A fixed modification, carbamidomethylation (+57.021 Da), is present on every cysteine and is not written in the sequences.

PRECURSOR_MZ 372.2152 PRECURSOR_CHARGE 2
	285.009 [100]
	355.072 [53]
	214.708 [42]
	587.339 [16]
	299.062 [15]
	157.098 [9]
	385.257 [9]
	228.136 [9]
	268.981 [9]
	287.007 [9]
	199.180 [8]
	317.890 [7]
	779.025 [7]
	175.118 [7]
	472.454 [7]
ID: GVAMPLR
Reliability: 95%
Mods: none
Elemental formula: C32H58N10O8S
Calculated mass: 742.4160 Da
Error: -0.2 ppm
Matched intensity: 16%
Protein: Chaperone protein DnaJ 1 (dnaJ1, P9WNV9)
Residues: 164-170
Measured neutral mass: 742.416 Da
Stretches of unproven order: G1-V2, P5-L6
Fragment matches: y5 587.339 | b2 157.098 | y3 385.257 | b3 228.136 | y1 175.118

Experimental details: In terms of species, the sample is from Mycobacterium tuberculosis. The sample: material: cells; medium: Middlebrook 7H9 with OADC; extract: whole-cell lysate, in-gel trypsin digest. Digestion of the proteins employed trypsin. The instrument in this experiment was Q Exactive.